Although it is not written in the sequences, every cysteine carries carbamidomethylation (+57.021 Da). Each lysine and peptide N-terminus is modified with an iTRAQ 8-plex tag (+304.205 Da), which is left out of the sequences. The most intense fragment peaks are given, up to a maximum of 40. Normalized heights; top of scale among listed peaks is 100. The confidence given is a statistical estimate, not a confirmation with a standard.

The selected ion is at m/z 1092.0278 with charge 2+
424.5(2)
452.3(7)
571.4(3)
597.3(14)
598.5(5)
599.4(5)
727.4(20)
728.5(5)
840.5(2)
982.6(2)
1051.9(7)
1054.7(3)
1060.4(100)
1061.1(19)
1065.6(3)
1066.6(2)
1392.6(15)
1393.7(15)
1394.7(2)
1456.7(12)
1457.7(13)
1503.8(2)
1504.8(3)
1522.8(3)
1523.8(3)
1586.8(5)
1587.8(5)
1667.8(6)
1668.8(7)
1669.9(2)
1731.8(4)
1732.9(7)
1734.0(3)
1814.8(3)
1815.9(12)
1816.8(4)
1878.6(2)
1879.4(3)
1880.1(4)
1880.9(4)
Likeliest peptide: FFQPTEM[Oxidation]AAQDFFQR
Probability correct: 0.75
Also possible: FFQPTEMASQDFFQR 0.25
More than one sequence is compatible with the scan.
Fragment matches for the first candidate: b1 452.3; a2 571.4; y4 597.3; y4 M+1 598.5; b2 599.4; b3 727.4; b3 M+1 728.5; y6 840.5; b6 1054.7; y12 1456.7; y12 M+1 1457.7; b11 1586.8; b11 M+1 1587.8; y14 1731.8; b13 1880.9

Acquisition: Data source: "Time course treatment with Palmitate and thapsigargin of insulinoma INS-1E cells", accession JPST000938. The sample analysed here came from Rattus rattus. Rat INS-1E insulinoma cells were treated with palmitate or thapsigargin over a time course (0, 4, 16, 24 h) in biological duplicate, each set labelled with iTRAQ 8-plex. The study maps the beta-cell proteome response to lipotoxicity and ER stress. Experimental condition: material: INS-1E insulinoma cells; strain: INS-1E. Proteolysis was carried out with trypsin. The measurements used LTQ Orbitrap Velos as the mass spectrometer and CID for fragmentation. Fragment m/z values are accurate only to about 0.5.